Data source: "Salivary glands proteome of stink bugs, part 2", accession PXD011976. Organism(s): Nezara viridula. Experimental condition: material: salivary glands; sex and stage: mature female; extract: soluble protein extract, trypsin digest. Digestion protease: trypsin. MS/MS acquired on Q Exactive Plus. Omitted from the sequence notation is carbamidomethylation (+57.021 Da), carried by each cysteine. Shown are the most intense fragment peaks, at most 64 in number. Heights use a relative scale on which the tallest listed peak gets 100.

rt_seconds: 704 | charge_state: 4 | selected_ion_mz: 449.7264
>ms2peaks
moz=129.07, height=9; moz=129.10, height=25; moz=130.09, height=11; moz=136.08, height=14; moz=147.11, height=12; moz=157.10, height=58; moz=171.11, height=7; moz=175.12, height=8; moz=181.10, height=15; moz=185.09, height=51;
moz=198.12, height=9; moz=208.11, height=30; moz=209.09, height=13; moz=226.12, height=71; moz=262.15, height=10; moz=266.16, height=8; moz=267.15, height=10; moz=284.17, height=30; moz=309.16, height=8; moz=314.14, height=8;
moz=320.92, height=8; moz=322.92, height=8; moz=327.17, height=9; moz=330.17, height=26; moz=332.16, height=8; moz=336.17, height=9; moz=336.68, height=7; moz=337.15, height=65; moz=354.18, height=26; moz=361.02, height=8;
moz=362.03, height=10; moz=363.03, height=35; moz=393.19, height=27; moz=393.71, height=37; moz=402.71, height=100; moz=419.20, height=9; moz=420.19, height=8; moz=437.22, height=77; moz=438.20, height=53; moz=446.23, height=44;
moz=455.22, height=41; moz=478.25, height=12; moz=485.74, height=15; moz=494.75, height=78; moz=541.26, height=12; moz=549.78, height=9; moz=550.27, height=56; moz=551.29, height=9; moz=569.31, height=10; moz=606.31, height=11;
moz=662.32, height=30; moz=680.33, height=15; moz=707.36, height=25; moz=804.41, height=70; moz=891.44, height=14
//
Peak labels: y1-H2O 129.10; y1-NH3 130.09; y1 147.11; PS-CO internal 157.10; PS internal 185.09; a2 198.12; b2-H2O 208.11; b2-NH3 209.09; b2 226.12; y2-H2O 266.16; y2-NH3 267.15; y2 284.17; y9+++ 330.17; b3-H2O 336.17; b3-NH3 337.15; b3 354.18; y7-H2O++ 393.71; y7++ 402.71; b4-H2O 437.22; b4-NH3 438.20; y8++ 446.23; b4 455.22; y4 478.25; y9-H2O++ 485.74; y9++ 494.75; y10-H2O++ 549.78; y10-NH3++ 550.27; y5 606.31; b6-H2O 662.32; b6 680.33; y6 707.36; y7 804.41; y8 891.44
Best match: QPQTPQQPSPTQGHHK (prob. 99%)
Formula: C76H118N26O25
Intensity explained: 82%
Bonds covered: 12 of 15
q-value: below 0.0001
Measured neutral mass: 1794.876 Da